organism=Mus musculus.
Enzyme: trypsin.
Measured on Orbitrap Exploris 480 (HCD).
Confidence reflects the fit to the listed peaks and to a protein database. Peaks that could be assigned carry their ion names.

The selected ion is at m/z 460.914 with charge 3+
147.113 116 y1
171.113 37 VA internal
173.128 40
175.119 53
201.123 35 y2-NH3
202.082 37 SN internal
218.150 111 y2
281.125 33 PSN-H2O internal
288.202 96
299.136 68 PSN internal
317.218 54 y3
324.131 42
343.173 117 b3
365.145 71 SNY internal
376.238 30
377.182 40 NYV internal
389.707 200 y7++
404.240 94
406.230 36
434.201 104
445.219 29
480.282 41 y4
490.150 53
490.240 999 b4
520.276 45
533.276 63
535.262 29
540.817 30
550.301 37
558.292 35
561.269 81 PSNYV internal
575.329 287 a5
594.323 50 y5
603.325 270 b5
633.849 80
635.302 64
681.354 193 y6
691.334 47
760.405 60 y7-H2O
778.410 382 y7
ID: REGFIPSNYVAK
Confidence: 99%
Runners-up: none
Mods: none
Chemical formula: C63H97N17O18
Theoretical neutral mass: 1379.7197 Da
Explained intensity: 77%
Protein match: Tyrosine-protein kinase Lyn (Lyn, P25911)
Position in protein: 109-120
Species: Mus musculus